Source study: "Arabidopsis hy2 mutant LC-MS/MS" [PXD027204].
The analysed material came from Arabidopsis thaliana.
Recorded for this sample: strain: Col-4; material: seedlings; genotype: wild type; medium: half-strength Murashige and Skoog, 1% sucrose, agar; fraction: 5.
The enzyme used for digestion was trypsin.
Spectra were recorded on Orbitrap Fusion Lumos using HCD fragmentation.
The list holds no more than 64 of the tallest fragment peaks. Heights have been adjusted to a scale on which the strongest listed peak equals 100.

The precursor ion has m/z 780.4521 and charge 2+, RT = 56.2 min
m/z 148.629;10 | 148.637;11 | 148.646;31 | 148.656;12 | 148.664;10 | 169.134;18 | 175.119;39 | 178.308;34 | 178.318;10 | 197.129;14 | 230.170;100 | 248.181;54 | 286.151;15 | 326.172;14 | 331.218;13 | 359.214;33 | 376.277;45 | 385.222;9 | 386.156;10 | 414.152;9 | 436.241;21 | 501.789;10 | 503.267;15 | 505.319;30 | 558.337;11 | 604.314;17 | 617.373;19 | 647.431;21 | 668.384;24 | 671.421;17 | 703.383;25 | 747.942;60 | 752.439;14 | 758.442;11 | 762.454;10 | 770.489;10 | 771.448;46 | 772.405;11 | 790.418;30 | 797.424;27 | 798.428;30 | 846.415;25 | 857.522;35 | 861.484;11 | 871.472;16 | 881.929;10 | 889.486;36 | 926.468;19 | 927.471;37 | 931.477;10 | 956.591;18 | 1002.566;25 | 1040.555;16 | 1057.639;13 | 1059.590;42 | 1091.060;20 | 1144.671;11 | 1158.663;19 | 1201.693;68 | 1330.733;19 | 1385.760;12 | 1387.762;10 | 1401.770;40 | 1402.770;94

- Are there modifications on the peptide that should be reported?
  Yes, the following: a TMT 6/10/11-plex tag on the N-terminus.

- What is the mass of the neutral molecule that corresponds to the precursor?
  It comes to 1558.890 Da, via (m/z − 1.00728) × 2.

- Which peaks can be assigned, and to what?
  175.119 (y(1)+); 230.170 (intact tag); 286.151 (y(2)-NH3+); 331.218 (a(1)+); 359.214 (b(1)+); 385.222 (y(3)-NH3+); 503.267 (b(3)+); 558.337 (y(5)+); 604.314 (b(4)+); 671.421 (y(6)+); 703.383 (b(5)+); 770.489 (y(7)+); 771.448 (precursor-H2O++); 772.405 (b(6)-H2O+); 790.418 (b(6)+); 857.522 (y(8)+); 861.484 (a(7)+); 871.472 (b(7)-H2O+); 889.486 (b(7)+); 956.591 (y(9)+); 1002.566 (b(8)+); 1057.639 (y(10)+); 1059.590 (b(9)+); 1144.671 (y(11)+); 1158.663 (b(10)+); 1201.693 (y(12)+)

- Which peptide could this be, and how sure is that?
  [TMT6plex]-EGSTVSVIGVVQR
Estimated confidence: 0.99

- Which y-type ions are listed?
  y1, y5, y6, y7, y8, y9, y10, y11 and y12.

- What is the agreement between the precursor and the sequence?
  The computed m/z is 780.4514; the error is therefore +1.0 ppm.

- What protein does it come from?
  Uncharacterized membrane protein At1g16860 (At1g16860, Q9FZ45), residues 415 to 427 (not unique: other genes encoding it, 2).

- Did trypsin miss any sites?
  No, none.